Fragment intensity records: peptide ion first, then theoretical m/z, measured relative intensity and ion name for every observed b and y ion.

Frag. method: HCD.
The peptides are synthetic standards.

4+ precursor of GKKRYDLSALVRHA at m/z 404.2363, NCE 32
186.124 11 b2
227.114 18 y2
235.664 2 b4^2
241.645 8 y4^2
298.187 18 y5^2
316.847 1 b8^3
317.195 1 b5^2
333.706 7 y6^2
374.709 20 b6^2
377.222 11 y7^2
378.221 3 b10^3
382.208 5 y10^3
383.215 44 y3
411.243 3 b11^3
431.251 13 b7^2
433.764 3 y8^2
434.242 5 y11^3
463.277 11 b12^3
474.767 27 b8^2
476.941 25 y12^3
482.283 100 y4
508.963 4 b13^3
510.285 36 b9^2
566.827 8 b10^2
595.367 46 y5
616.362 2 b11^2
666.405 25 y6
694.412 10 b12^2
748.410 6 b6
753.437 17 y7
861.494 2 b7
866.521 2 y8
948.526 2 b8
1019.563 5 b9

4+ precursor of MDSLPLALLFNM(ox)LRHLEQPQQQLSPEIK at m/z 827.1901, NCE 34
147.113 19 y1
247.075 90 b2
260.197 38 y2
334.107 100 b3
389.239 2 y3
447.191 6 b4
486.292 62 y4
573.324 34 y5
584.322 19 y10^2
686.408 18 y6
728.365 2 b7
814.467 12 y7
822.437 3 y20^3
837.944 3 y14^2
915.995 5 y15^2
921.506 3 y23^3
942.525 14 y8
953.857 17 y24^3
954.533 34 b9
972.537 4 y16^2
1070.584 5 y9
1103.076 4 y18^2
1167.637 24 y10
1176.610 15 y19^2
1233.152 8 y20^2
1289.694 4 y21^2
1295.695 4 y11
1325.213 5 y22^2

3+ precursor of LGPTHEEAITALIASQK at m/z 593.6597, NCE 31
147.113 36 y1
171.113 17 b2
268.166 8 b3
273.666 5 y5^2
275.171 10 y2
362.203 38 y3
416.250 7 y8^2
418.201 17 b8^2
433.241 85 y4
474.743 8 b9^2
506.272 5 b5
508.311 17 y10^2
525.267 28 b10^2
546.325 100 y5
560.785 19 b11^2
635.315 6 b6
659.409 73 y6
730.446 57 y7
764.357 11 b7
804.933 14 y15^2
831.493 71 y8
833.444 25 y16^2
835.394 94 b8
948.479 38 b9
1049.526 7 b10
1120.563 18 b11
1233.647 8 b12

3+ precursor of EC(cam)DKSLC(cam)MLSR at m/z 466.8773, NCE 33
175.119 40 y1
188.121 2 y3^2
253.641 2 y4^2
262.151 47 y2
290.081 3 b2
333.657 6 y5^2
375.235 90 y3
390.199 1 y6^2
497.762 10 y8^2
506.276 100 y4
555.276 9 y9^2
635.291 8 y10^2
666.306 60 y5
779.390 9 y6
866.422 22 y7
994.517 1 y8

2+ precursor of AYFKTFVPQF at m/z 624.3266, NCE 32
166.086 78 y1
235.108 28 b2
294.145 18 y2
382.176 9 b3
391.198 100 y3
490.266 4 y4
510.271 10 b4
611.319 11 b5
758.387 24 b6
857.456 61 b7
866.477 5 y7
954.508 8 b8
1013.545 4 y8
1082.567 7 b9

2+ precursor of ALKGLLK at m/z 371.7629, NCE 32
147.113 50 y1
185.128 16 b2
260.197 30 y2
279.702 12 y5^2
313.223 2 b3
336.244 19 y6^2
370.245 13 b4
373.281 8 y3
430.302 90 y4
483.329 22 b5
558.397 100 y5
596.413 6 b6
671.481 13 y6

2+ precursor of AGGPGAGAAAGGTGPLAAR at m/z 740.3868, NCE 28
129.066 3 b2
175.119 9 y1
246.156 12 y2
283.140 9 b4
317.193 6 y3
340.162 26 b5
411.199 52 b6
468.220 12 b7
527.330 4 y5
539.257 24 b8
584.352 13 y6
610.294 22 b9
647.847 77 y16^2
676.357 40 y17^2
681.331 13 b10
685.399 5 y7
704.868 8 y18^2
738.353 6 b11
742.421 16 y8
799.442 73 y9
870.479 64 y10
896.422 8 b13
941.516 65 y11
953.444 6 b14
1012.553 24 y12
1069.575 100 y13
1140.612 12 y14
1197.633 9 y15

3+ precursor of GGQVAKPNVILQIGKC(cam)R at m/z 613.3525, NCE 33
115.050 11 b2
175.119 14 y1
243.109 55 b3
260.637 3 y4^2
317.179 8 y5^2
335.150 7 y2
342.177 17 b4
376.706 3 b8^2
381.208 6 y6^2
413.214 18 b5
426.240 10 b9^2
437.750 17 y7^2
463.245 10 y3
482.782 6 b10^2
494.292 5 y8^2
520.266 100 y4
541.309 4 b6
543.826 3 y9^2
600.848 3 y10^2
633.350 77 y5
649.374 64 y11^2
713.422 23 y12^2
748.940 31 y13^2
752.405 31 b8
761.409 81 y6
798.474 16 y14^2
851.473 77 b9
874.493 91 y7
964.557 26 b10
987.577 22 y8
1077.641 10 b11
1086.645 4 y9
1200.688 2 y10
1205.700 4 b12
1297.741 14 y11

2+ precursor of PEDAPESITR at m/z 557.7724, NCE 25
175.119 4 y1
227.103 64 b2
276.167 4 y2
342.130 40 b3
351.693 4 y6^2
387.211 1 y7^2
389.251 2 y3
413.167 61 b4
476.283 8 y4
509.246 2 y9^2
510.219 2 b5
605.325 6 y5
639.262 3 b6
702.378 100 y6
726.294 1 b7
773.415 24 y7
839.378 1 b8
888.442 73 y8
1017.485 26 y9